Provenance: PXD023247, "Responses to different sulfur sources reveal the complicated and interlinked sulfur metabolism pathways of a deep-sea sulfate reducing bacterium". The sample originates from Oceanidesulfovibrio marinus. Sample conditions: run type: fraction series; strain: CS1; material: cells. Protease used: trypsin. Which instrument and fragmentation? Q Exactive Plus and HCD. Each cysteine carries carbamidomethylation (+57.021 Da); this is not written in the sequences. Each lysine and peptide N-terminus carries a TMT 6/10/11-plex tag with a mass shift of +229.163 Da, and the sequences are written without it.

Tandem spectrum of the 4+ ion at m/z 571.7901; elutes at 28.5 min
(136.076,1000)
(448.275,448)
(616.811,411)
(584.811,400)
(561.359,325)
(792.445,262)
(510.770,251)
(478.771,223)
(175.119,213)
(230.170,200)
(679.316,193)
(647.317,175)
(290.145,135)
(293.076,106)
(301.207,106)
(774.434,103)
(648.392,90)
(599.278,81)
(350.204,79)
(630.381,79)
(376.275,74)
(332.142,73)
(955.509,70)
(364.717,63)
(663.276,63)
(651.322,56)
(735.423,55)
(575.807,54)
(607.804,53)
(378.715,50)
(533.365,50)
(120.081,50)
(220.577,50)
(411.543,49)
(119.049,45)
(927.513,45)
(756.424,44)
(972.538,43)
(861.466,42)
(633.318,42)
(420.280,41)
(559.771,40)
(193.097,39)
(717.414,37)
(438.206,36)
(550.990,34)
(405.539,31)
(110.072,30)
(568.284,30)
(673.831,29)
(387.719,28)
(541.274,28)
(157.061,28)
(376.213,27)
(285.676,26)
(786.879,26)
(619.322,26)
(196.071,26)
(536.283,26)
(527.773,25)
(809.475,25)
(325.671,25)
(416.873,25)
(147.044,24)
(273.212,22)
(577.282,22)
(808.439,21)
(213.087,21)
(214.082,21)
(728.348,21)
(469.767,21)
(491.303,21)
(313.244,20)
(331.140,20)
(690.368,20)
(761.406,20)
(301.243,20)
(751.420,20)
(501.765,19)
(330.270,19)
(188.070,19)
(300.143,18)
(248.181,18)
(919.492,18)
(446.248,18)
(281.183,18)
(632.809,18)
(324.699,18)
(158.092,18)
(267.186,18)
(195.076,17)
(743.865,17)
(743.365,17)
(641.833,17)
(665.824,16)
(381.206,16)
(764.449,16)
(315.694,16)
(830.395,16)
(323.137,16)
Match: AFISSGYN(-nh3)PDKPM(ox)EDR [likely]
Measured neutral mass: 2283.131 Da
Peaks accounted for:
175.119 y1
290.145 y2
663.276 y5
332.142 y5^2
510.770 y6^2
568.284 y7^2
616.811 y8^2
411.543 y8^3
301.207 b1
448.275 b2
561.359 b3
648.392 b4
735.423 b5
792.445 b6
955.509 b7
158.092 y1-NH3
599.278 y5-CH4SO
300.143 y5-CH4SO^2
323.137 y5-H2O^2
478.771 y6-CH4SO^2
501.765 y6-H2O^2
536.283 y7-CH4SO^2
559.771 y7-NH3^2
584.811 y8-CH4SO^2
607.804 y8-H2O^2
630.381 b4-H2O
717.414 b5-H2O
774.434 b6-H2O
273.212 a1
420.280 a2
533.365 a3
764.449 a6
927.513 a7
195.076 internal N(-nh3)P
213.087 internal PD
120.081 imm. F
136.076 imm. Y
230.170 whole tag